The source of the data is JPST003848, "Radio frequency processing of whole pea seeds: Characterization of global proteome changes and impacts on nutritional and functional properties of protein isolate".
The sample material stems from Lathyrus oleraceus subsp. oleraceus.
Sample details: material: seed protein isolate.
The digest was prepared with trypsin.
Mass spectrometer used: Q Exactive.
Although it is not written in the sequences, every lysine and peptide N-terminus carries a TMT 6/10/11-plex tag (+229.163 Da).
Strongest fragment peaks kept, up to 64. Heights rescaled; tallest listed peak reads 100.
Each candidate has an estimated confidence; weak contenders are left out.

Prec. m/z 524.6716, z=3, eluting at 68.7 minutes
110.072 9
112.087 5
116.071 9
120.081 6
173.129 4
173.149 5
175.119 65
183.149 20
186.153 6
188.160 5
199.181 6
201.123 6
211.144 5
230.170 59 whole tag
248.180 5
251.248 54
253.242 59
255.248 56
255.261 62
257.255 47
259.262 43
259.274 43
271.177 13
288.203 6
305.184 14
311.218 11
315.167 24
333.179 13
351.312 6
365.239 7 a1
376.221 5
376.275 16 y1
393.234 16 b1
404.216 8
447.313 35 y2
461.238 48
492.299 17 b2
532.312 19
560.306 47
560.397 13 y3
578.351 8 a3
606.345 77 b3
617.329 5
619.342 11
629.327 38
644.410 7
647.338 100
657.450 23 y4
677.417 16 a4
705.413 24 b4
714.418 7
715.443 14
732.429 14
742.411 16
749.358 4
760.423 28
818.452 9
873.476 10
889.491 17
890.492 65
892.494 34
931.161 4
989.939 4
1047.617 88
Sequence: YVNVPLPIAK - 99%
Formula: C70[13C]8H128N14[15N]2O17; Theoretical neutral mass: 1570.9852 Da; Precursor mass error: +4.9 ppm; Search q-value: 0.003; Species: Pisum sativum; Measured neutral mass: 1570.993 Da